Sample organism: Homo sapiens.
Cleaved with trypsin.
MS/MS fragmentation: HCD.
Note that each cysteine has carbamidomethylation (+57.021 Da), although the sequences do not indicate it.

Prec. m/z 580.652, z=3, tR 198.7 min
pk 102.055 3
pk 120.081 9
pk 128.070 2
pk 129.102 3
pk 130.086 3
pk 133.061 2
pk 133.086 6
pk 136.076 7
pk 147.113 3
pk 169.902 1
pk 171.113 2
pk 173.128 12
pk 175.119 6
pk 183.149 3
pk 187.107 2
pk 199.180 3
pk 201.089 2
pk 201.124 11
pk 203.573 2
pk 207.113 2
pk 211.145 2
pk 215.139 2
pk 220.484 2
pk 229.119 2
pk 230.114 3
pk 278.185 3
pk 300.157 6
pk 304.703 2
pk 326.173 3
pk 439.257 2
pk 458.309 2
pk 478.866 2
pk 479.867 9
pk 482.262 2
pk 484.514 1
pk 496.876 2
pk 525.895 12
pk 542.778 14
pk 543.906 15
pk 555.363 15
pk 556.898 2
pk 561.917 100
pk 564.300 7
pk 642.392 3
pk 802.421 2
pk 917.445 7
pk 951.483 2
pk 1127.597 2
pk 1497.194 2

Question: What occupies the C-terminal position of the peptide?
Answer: Arginine, i.e. R.

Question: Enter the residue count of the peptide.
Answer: The peptide has 16 residues.

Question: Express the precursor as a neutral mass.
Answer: Result 1738.934 Da; calc: (m/z − 1.00728) × 3.

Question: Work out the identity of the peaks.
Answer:
y1 +R 175.119
y4 +ALV 458.309
y5 +P 555.363
y5(2+) 278.185
y6 +S 642.392
y7 +C 802.421
y8 +D 917.445
y10 +PI 1127.597
y10(2+) 564.300
b2 +SL 201.124
b5-H2O 482.262
a2 173.128
LGE internal 300.157
PID internal 326.173
LPID internal 439.257
imm. E 102.055

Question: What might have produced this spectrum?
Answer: SLLGELPIDCSPALVR
Probability: 99%

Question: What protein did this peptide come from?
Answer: GATOR1 complex protein NPRL3 (NPRL3, Q12980), residues 269 to 284.